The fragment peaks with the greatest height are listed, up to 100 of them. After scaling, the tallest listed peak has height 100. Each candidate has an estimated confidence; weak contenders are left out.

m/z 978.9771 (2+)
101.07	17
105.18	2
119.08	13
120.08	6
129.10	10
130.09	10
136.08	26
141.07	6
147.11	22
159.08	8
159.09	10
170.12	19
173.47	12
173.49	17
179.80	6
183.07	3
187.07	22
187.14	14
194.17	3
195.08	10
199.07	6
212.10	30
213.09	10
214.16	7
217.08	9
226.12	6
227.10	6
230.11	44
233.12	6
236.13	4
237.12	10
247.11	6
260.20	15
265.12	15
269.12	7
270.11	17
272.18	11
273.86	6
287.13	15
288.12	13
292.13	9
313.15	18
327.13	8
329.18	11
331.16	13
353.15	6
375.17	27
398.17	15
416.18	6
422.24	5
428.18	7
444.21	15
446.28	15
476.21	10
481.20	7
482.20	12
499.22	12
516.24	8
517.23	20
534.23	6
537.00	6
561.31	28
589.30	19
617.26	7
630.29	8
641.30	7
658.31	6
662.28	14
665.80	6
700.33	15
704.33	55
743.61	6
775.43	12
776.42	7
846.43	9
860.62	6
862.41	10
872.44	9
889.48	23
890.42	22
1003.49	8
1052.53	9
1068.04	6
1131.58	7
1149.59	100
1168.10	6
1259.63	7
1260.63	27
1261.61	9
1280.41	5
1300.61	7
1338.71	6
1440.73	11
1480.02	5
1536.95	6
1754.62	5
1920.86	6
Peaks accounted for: {"y(1) +K": 147.11, "y(2) +I": 260.20, "y(3) +W": 446.28, "y(4) +D": 561.31, "y(5) +K(hib)": 775.43, "y(6) +N": 889.48, "y(7) +Y": 1052.53, "y(8) +P": 1149.59, "y(10) +YQ": 1440.73, "b(2) +AD": 187.07, "b(3) +T": 288.12, "b(4) +Q": 416.18, "b(5) +T": 517.23, "y(1)-H2O": 129.10, "y(1)-NH3": 130.09, "y(6)-NH3": 872.44, "y(8)-H2O": 1131.58, "y(9)-H2O": 1259.63, "y(9)-NH3": 1260.63, "b(3)-H2O": 270.11, "b(4)-H2O": 398.17, "b(5)-H2O": 499.22, "b(6)-H2O": 662.28, "a(2)": 159.08, "TQT-H2O internal": 313.15, "TQT internal": 331.16, "PYN internal": 375.17, "NK(hib)D internal": 444.21, "PYNK(hib) internal": 589.30, "NK(hib)DW internal": 630.29, "PYNK(hib)D internal": 704.33, "Imm-Q": 101.07, "Imm-Y": 136.08, "Imm-W": 159.09}
Best match: ADTQTYQPYNK(hib)DWIK
Estimated confidence: 90%
Modified residues: hydroxyisobutyrylation on K11; Calculated monoisotopic mass: 1955.9265 Da; Error: +6.7 ppm; Share of listed intensity explained: 53%; Bond coverage: 12 of 14; Taxon: Mus musculus; Order taken from the database: A1-D2, Y6-Q7

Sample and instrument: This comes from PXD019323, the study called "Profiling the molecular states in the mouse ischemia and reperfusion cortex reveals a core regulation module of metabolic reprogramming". The sample derives from Mus musculus. For digestion, trypsin was used. These are HCD spectra acquired on Q Exactive Plus.